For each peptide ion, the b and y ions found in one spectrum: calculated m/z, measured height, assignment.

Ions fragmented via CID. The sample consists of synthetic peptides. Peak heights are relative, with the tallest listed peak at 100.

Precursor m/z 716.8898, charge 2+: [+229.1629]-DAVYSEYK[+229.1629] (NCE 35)
345.197	43	b1
376.276	18	y1
416.234	47	b2
515.303	67	b3
539.339	57	y2
668.382	18	y3
678.366	36	b4
755.414	50	y4
765.398	16	b5
894.441	40	b6
918.477	100	y5
1017.545	28	y6
1057.504	17	b7
1088.583	44	y7

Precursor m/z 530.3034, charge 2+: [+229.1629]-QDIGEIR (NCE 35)
175.119	8	y1
288.203	65	y2
358.229	5	b1
473.256	65	b2
474.267	4	y4
586.340	8	b3
587.351	64	y5
643.361	8	b4
702.378	6	y6
772.404	100	b5
885.488	11	b6

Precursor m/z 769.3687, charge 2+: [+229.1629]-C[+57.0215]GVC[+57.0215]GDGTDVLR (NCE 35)
288.203	1	y2
387.271	33	y3
388.201	5	y7(2+)
390.201	9	b1
447.222	10	b2
502.298	2	y4
546.291	16	b3
603.346	2	y5
660.367	100	y6
706.321	11	b4
832.416	6	y8
878.370	96	b6
935.391	3	b7
992.447	13	y9
1036.439	4	b8
1091.515	3	y10
1148.536	13	y11
1151.466	49	b9
1250.534	10	b10
1363.618	11	b11

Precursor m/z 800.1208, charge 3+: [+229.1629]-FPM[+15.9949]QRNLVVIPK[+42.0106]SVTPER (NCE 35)
377.239	26	b1
401.214	7	y3
429.738	2	y7(2+)
453.247	6	b5(2+)
474.291	2	b2
478.264	41	y8(2+)
502.262	8	y4
510.268	7	b6(2+)
534.806	18	y9(2+)
566.810	9	b7(2+)
584.340	23	y10(2+)
601.330	6	y5
616.345	30	b8(2+)
621.327	3	b3
633.874	44	y11(2+)
665.879	60	b9(2+)
688.362	16	y6
690.417	50	y12(2+)
722.421	75	b10(2+)
747.438	3	y13(2+)
749.385	5	b4
770.947	4	b11(2+)
825.489	4	y14(2+)
856.000	4	b12(2+)
858.468	8	y7
889.518	4	y15(2+)
899.516	5	b13(2+)
905.486	2	b5
949.050	5	b14(2+)
955.521	100	y8
999.574	13	b15(2+)
1011.562	46	y17(2+)
1068.605	22	y9
1112.622	23	b17(2+)
1167.673	17	y10
1231.682	2	b8
1266.742	8	y11
1330.750	3	b9
1379.826	10	y12
1443.834	10	b10
1493.869	3	y13

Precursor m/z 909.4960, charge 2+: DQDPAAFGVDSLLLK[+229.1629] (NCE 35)
359.120	5	b3
376.276	51	y1
456.173	2	b4
489.360	42	y2
527.210	8	b5
598.247	35	b6
602.444	40	y3
610.876	3	y9(2+)
646.395	2	y10(2+)
681.913	1	y11(2+)
715.528	10	y4
730.440	100	y12(2+)
745.315	64	b7
787.953	25	y13(2+)
802.560	24	y5
851.982	4	y14(2+)
917.587	35	y6
1016.432	17	b10
1073.677	85	y8
1103.464	4	b11
1216.548	16	b12
1220.745	50	y9
1291.782	16	y10
1329.632	18	b13
1362.819	2	y11
1442.716	32	b14
1459.872	7	y12
1574.899	3	y13

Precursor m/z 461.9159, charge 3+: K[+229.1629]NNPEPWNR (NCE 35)
175.119	5	y1
286.651	22	y4(2+)
293.679	8	b3(2+)
342.206	6	b4(2+)
399.698	55	y6(2+)
406.727	100	b5(2+)
455.253	3	b6(2+)
472.308	17	b2
548.293	1	b7(2+)
572.294	68	y4
586.351	28	b3
701.337	2	y5
798.389	9	y6
812.446	5	b5

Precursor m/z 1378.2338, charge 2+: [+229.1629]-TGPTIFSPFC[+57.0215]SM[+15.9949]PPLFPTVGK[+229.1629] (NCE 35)
433.297	8	y2
532.366	5	y3
586.340	7	b4
633.413	2	y4
699.424	19	b5
730.466	65	y5
846.492	27	b6
877.534	25	y6
933.524	34	b7
990.619	6	y7
1029.026	1	y16(2+)
1030.577	2	b8
1085.568	2	y17(2+)
1087.671	11	y8
1136.091	1	y18(2+)
1177.646	12	b9
1184.724	100	y9
1213.129	3	y20(2+)
1331.760	7	y10
1337.676	24	b10
1418.792	4	y11
1424.708	18	b11
1571.744	37	b12
1578.822	4	y12
1668.796	1	b13
1822.943	11	y14
1878.933	8	b15
1909.975	8	y15

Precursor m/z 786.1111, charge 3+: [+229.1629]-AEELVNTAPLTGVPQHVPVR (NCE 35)
371.240	23	y3
416.743	12	y7(2+)
430.250	2	b2
466.277	2	y8(2+)
470.309	9	y4
545.312	8	y10(2+)
559.292	6	b3
607.367	8	y5
650.380	66	y12(2+)
672.377	20	b4
735.426	3	y6
736.423	4	y14(2+)
771.445	33	b5
832.479	100	y7
885.488	11	b6
899.520	1	y17(2+)
931.547	7	y8
944.012	8	b16(2+)
986.536	10	b7
988.569	25	y9
993.547	51	b17(2+)
1042.073	3	b18(2+)
1057.573	74	b8
1089.616	13	y10
1091.607	8	b19(2+)
1202.700	3	y11
1267.710	3	b10
1299.753	39	y12
1368.757	2	b11
1370.790	2	y13
1425.779	2	b12
1524.847	9	b13

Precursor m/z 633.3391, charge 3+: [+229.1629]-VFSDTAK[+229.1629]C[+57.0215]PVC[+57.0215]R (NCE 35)
329.239	7	b1
335.150	1	y2
476.307	3	b2
524.783	2	y6(2+)
531.271	5	y4
560.302	2	y7(2+)
563.339	2	b3
604.358	7	b7(2+)
610.826	100	y8(2+)
668.339	2	y9(2+)
678.366	43	b4
684.373	15	b8(2+)
691.301	4	y5
711.855	5	y10(2+)
732.900	1	b9(2+)
779.414	2	b5
782.434	14	b10(2+)
785.389	20	y11(2+)
850.451	2	b6
862.449	7	b11(2+)

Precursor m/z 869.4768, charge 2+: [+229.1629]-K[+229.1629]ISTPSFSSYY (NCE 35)
345.145	4	y2
536.842	14	b6(2+)
587.428	25	b1
610.376	45	b7(2+)
653.892	74	b8(2+)
666.277	4	y5
697.408	100	b9(2+)
700.512	16	b2
753.309	1	y6
778.940	80	b10(2+)
787.544	26	b3
850.362	26	y7
888.592	35	b4
951.409	4	y8
1038.442	1	y9
1072.677	10	b6
1219.745	10	b7
1306.777	6	b8
1393.809	6	b9

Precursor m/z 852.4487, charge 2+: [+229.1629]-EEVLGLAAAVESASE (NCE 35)
393.162	5	y4
488.255	4	b2
522.204	46	y5
587.324	12	b3
621.273	25	y6
692.310	19	y7
700.408	37	b4
757.429	9	b5
763.347	26	y8
834.384	37	y9
870.513	47	b6
941.551	42	b7
947.468	2	y10
1004.490	12	y11
1012.588	37	b8
1083.625	54	b9
1117.573	9	y12
1182.693	100	b10
1311.736	25	b11
1398.768	4	b12

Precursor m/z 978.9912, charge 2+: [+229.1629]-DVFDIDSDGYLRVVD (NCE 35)
345.197	11	b1
444.266	9	b2
488.283	2	y4
569.772	3	y10(2+)
591.334	8	b3
601.367	4	y5
626.314	2	y11(2+)
683.828	2	y12(2+)
706.361	71	b4
757.362	3	y13(2+)
764.430	3	y6
806.896	5	y14(2+)
813.404	25	b12(2+)
819.445	19	b5
821.452	100	y7
862.938	28	b13(2+)
912.472	67	b14(2+)
934.472	81	b6
936.479	15	y8
1021.504	7	b7
1023.511	53	y9
1136.531	63	b8
1138.537	11	y10
1193.552	3	b9
1251.622	34	y11
1356.616	4	b10
1366.649	7	y12
1469.700	2	b11
1513.717	6	y13
1612.785	6	y14

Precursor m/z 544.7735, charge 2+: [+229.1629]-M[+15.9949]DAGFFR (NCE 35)
175.119	4	y1
322.187	2	y2
377.206	2	b1
492.233	49	b2
526.277	2	y4
563.270	1	b3
597.314	100	y5
620.291	2	b4
712.341	4	y6
767.360	11	b5
914.428	9	b6

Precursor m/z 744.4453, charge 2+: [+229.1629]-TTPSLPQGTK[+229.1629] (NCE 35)
331.218	14	b1
376.276	23	y1
380.232	3	y5(2+)
432.266	31	b2
477.323	5	y2
529.318	3	b3
534.345	20	y3
579.340	1	y9(2+)
616.350	25	b4
662.403	4	y4
729.434	51	b5
759.456	100	y5
826.487	2	b6
872.540	11	y6
954.546	8	b7
959.572	5	y7
1011.567	2	b8
1056.625	71	y8
1112.615	13	b9
1157.673	15	y9